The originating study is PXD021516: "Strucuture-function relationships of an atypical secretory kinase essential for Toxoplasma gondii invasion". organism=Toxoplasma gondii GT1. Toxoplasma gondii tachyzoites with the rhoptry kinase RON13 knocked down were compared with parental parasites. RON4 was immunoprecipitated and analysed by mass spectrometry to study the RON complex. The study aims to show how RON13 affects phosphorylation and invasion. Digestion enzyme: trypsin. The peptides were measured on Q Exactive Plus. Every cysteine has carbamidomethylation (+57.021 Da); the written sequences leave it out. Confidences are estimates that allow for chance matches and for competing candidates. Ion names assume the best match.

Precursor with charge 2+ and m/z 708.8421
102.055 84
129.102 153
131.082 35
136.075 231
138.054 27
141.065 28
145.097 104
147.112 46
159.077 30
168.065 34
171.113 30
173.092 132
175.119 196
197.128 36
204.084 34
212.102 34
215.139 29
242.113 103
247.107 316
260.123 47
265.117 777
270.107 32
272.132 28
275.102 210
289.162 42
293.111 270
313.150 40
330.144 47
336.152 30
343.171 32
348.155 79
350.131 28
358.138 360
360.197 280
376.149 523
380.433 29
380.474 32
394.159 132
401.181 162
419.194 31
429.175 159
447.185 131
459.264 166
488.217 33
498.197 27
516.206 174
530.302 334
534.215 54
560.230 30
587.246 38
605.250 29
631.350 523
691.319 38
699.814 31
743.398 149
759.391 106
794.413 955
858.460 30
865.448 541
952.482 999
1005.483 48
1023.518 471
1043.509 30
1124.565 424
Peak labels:
175.119	y1
289.162	y2
360.197	y3
459.264	y4
530.302	y5
631.350	y6
794.413	y7
865.448	y8
952.482	y9
1023.518	y10
1124.565	y11
293.111	b2
394.159	b3
272.132	y2-NH3
343.171	y3-NH3
275.102	b2-H2O
376.149	b3-H2O
447.185	b4-H2O
534.215	b5-H2O
605.250	b6-H2O
102.055	a1
265.117	a2
131.082	int(AS-CO)
141.065	int(AS-H2O)
145.097	int(TA-CO)
159.077	int(AS)
171.113	int(AV)
173.092	int(TA)
242.113	int(TAS-H2O)
260.123	int(TAS)
336.152	int(YTA)
136.075	immonium Y
Leading candidate: EYTASAYTAVANR
How sure: very high, 99%
Calculated monoisotopic mass: 1415.6681 Da
Precursor error: +1.1 ppm
Intensity explained: 77%
Cleavages seen: 11 of 12
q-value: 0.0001
Taxon: Toxoplasma gondii
Measured neutral mass: 1415.670 Da
Residues the ladder does not order: E1-Y2